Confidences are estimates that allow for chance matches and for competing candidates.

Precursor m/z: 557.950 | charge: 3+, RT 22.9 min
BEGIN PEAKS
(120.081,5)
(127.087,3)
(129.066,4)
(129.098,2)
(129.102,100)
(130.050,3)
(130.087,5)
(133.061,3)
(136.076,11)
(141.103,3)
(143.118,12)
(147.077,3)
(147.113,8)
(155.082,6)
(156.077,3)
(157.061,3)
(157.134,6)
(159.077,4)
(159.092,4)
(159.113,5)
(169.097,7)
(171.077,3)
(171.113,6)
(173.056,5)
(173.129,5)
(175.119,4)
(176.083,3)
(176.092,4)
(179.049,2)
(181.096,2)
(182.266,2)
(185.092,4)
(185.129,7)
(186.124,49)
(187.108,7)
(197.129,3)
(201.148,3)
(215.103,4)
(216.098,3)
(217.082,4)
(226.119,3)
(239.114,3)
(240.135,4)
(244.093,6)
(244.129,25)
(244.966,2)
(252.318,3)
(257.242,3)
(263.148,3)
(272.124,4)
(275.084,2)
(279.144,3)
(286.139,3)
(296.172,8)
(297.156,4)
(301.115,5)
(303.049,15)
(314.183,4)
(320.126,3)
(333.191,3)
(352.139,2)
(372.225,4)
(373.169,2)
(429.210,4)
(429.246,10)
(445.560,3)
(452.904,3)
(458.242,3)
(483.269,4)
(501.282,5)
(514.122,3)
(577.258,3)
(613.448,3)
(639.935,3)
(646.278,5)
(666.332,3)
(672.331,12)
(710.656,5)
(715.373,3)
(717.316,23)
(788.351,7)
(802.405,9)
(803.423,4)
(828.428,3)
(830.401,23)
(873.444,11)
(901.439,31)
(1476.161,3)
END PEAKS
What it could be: {"GESRSEALAVDGAGKPGA": 0.99}
Calculated mass: 1670.8224 Da; Intensity explained: 30%; Backbone bonds with an ion: 9 of 17; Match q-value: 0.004; Protein match: Chromogranin-A (CHGA, P10645); Position in protein: 268-285; Measured neutral mass: 1670.828 Da; Order not fixed by the main ion series: G1-E6, D11-A13, G17-A18
What each peak is:
m/z 901.439: b9
m/z 244.129: y3
m/z 830.401: b8
m/z 717.316: b7
m/z 672.331: y8
m/z 873.444: a9
m/z 429.246: y5
m/z 802.405: a8
m/z 244.093: int(DGA)
m/z 301.115: int(DGAG)
m/z 646.278: b6
m/z 129.066: y2-H2O
m/z 159.077: a2
m/z 372.225: y4
m/z 272.124: int(VDG)
m/z 314.183: int(GAGK)
m/z 147.077: y2
m/z 286.139: int(AVD)
m/z 226.119: y3-H2O

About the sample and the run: The biological material was derived from Homo sapiens. Experimental condition: material: organoid conditioned medium; treatment: forskolin; dose: 10 µM; time: 24 h secretion after 5 days differentiation; extract: 10 kDa filtrate, endogenous peptides. The digesting enzyme was trypsin. MS2 spectra: HCD, acquired on Q Exactive HF.